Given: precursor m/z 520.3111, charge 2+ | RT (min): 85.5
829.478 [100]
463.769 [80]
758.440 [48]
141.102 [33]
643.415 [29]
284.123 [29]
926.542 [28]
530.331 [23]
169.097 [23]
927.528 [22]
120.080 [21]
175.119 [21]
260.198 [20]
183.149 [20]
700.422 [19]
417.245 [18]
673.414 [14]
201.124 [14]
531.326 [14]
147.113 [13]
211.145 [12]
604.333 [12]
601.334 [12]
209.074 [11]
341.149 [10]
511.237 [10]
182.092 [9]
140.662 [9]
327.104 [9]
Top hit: LPADILLER
Estimated confidence: 0.99
Close rivals: nothing close
Elemental formula: C47H82N12O14; Calculated monoisotopic mass: 1038.6073 Da; Mass error: +0.3 ppm; Explained intensity: 64%; Cleavages seen: 7 of 8; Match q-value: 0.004; Measured neutral mass: 1038.608 Da; Order taken from the database: L7-E8
Matched peaks: 175.119 y1, 417.245 y3, 530.331 y4, 643.415 y5, 758.440 y6, 829.478 y7, 463.769 y8^2, 211.145 b2, 183.149 a2, 141.102 internal PA-CO, 169.097 internal PA, 284.123 internal PAD

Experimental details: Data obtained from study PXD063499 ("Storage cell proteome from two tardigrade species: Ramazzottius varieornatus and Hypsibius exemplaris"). The study covers Ramazzottius varieornatus and Hypsibius exemplaris. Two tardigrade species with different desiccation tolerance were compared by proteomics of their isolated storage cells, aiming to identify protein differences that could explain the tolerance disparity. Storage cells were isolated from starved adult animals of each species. Recorded for this sample: material: storage cells; treatment: starved 48 h. Protease: trypsin. MS instrument: Orbitrap Exploris 480 | fragmentation: HCD.